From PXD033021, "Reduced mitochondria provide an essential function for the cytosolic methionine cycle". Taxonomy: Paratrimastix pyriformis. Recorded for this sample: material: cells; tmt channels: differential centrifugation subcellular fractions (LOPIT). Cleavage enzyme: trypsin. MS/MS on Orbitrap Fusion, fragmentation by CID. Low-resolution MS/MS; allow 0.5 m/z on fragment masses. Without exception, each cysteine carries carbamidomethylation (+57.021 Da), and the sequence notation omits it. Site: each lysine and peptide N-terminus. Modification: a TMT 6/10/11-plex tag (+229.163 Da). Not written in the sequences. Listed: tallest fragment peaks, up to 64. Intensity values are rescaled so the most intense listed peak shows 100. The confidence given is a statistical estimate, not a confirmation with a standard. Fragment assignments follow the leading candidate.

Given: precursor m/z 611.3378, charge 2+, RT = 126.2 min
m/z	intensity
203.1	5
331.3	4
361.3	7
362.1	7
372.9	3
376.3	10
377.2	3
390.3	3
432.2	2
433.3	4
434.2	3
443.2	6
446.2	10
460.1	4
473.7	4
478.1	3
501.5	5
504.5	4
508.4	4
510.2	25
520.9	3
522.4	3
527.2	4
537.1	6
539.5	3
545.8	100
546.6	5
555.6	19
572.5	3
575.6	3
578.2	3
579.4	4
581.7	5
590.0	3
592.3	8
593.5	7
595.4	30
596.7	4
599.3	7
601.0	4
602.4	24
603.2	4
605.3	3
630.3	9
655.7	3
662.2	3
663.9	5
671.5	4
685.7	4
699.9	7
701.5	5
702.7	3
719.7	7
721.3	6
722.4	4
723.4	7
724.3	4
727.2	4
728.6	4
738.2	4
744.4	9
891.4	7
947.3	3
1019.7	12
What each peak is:
mz,ion
203.1,y2
432.2,a2
478.1,y4
592.3,y5
602.4,precursor-H2O^2
630.3,b4
727.2,b5-NH3
744.4,b5
1019.7,b7
Candidates: {"TEGINFQAL": "99%"}
Chemical formula: C52[13C]4H89N12[15N]O17; Calculated mass: 1220.6604 Da; Precursor mass error: +0.5 ppm; Explained intensity: 16%; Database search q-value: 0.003; Organism: Paratrimastix pyriformis; Observed mass: 1220.661 Da